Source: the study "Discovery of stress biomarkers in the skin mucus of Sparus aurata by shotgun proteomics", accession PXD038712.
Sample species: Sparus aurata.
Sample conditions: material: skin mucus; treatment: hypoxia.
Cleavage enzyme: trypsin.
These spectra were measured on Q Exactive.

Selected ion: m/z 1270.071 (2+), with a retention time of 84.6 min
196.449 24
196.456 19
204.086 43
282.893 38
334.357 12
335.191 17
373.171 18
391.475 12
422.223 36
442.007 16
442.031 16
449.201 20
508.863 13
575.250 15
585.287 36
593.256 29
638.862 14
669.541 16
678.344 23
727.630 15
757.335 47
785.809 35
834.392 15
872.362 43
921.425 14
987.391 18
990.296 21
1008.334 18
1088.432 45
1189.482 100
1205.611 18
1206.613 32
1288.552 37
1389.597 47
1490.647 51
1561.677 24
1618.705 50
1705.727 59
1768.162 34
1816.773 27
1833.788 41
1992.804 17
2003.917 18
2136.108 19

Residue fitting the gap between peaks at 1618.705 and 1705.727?
The residue matching the gap of 87.022 is serine (S), residue mass 87.032.

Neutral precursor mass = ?
The expression (m/z − 1.00728) × 2 evaluates to 2538.127 Da.

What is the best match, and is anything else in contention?
1. YGLDSGIQSGATTVTTDDGDYSTSK | firm

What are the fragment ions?
335.19	y3
422.22	y4
585.29	y5
757.34	y7
872.36	y8
987.39	y9
1088.43	y10
1189.48	y11
1288.55	y12
1389.60	y13
1490.65	y14
1561.68	y15
1618.71	y16
1705.73	y17
1833.79	y18
2003.92	y20
449.20	b4
593.26	b6
834.39	b8
921.43	b9
1816.77	y18-17
575.25	b6-18
373.17	internal-GLDS

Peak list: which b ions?
b4, b6, b8 and b9.

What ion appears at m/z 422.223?
The ion at m/z 422.223 is y4, corresponding to the last 4 residues (STSK), charge 1+.

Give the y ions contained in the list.
y3, y4, y5, y7, y8, y9, y10, y11, y12, y13, y14, y15, y16, y17, y18 and y20.

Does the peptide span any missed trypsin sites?
No missed cleavages.